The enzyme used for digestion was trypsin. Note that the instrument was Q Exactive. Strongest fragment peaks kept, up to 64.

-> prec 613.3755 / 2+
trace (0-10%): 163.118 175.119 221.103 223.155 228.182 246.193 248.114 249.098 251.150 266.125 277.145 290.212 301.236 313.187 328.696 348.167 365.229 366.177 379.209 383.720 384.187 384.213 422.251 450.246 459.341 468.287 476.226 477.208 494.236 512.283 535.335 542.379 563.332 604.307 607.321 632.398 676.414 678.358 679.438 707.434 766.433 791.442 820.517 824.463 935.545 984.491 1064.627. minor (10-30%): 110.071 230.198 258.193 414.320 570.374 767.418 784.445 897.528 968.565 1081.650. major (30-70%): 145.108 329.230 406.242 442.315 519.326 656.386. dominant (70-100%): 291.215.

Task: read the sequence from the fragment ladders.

The 2+ precursor ion, m/z 613.3755, has neutral mass 1224.736 Da.

The y-ion series, read from the C-terminus, with a start of 19.018 (water plus a proton):
y1 291.215: +272.197 = K(+144.10)
y2 406.242: +115.027 = D
y3 519.326: +113.084 = L/I
y4 656.386: +137.060 = H
y5 784.445: +128.059 = Q
y6 897.528: +113.083 = L/I
y7 968.565: +71.037 = A
From: last y ion; to: whole peptide (MH+); difference: 257.18 = L/I with the terminal +144.10

Start at 1.007 (a proton) and follow the b series from the N-terminus:
b1 258.193: +257.186 = L/I with the terminal +144.10
b2 329.230: +71.037 = A
b3 442.315: +113.085 = L/I
b4 570.374: +128.059 = Q
b5 707.434: +137.060 = H
b6 820.517: +113.083 = L/I
b7 935.545: +115.028 = D
From: last b ion; to: whole peptide (MH+ - H2O); difference: 272.19 = K(+144.10)

The matching peptide is [iTRAQ4plex]-IAIQHLDK[iTRAQ4plex]; 1224.743 Da is its calculated mass. These steps cannot tell L from I.

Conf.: 99%
Peak labels:
m/z 110.071: H immonium
m/z 145.108: whole tag
m/z 223.155: int. HL-28
m/z 230.198: a1
m/z 251.150: int. HL
m/z 258.193: b1
m/z 266.125: int. QH
m/z 291.215: y1
m/z 301.236: a2
m/z 313.187: int. AIQ
m/z 328.696: y4^2
m/z 329.230: b2
m/z 366.177: int. HLD
m/z 379.209: int. IQH
m/z 383.720: y5-18^2
m/z 384.213: y5-17^2
m/z 406.242: y2
m/z 414.320: a3
m/z 442.315: b3
m/z 450.246: int. AIQH
m/z 494.236: int. QHLD
m/z 519.326: y3
m/z 542.379: a4
m/z 570.374: b4
m/z 656.386: y4
m/z 679.438: a5
m/z 707.434: b5
m/z 766.433: y5-18
m/z 767.418: y5-17
m/z 784.445: y5
m/z 820.517: b6
m/z 897.528: y6
m/z 935.545: b7
m/z 968.565: y7